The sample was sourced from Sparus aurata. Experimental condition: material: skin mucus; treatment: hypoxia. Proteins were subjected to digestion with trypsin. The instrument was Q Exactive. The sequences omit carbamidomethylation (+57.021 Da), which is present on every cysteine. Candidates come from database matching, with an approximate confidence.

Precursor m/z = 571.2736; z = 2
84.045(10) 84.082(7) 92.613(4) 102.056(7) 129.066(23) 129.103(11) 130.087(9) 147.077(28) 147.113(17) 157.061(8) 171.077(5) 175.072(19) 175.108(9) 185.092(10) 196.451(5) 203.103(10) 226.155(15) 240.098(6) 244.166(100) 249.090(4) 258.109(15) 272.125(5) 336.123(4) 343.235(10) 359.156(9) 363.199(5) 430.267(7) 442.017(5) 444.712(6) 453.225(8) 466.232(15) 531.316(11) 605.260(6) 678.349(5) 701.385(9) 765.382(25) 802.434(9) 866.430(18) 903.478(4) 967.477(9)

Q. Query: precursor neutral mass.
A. By the relation M = (m/z − 1.00728) × 2, M is 1140.533 Da.

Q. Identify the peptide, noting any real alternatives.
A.
1. SSTTSM[Oxidation]TSVPK - very strong, 99%

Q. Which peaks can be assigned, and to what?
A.
- imm K-NH3, 84.082
- y1-H2O, 129.103
- y1-NH3, 130.087
- a2, 147.077
- y1, 147.113
- b2-H2O, 157.061
- b2, 175.072
- internal TT-CO, 175.108
- internal TT-H2O, 185.092
- internal TT, 203.103
- y2-H2O, 226.155
- y2, 244.166
- internal M[Oxidation]T, 249.090
- b3-H2O, 258.109
- internal TSM[Oxidation], 336.123
- y3, 343.235
- b4-H2O, 359.156
- y4, 430.267
- y5, 531.316
- y6, 678.349
- y7-CH4SO, 701.385
- y7, 765.382
- y8-CH4SO, 802.434
- y8, 866.430
- y9-CH4SO, 903.478
- y9, 967.477

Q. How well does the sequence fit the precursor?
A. Computed m/z 571.2739, giving -0.5 ppm error.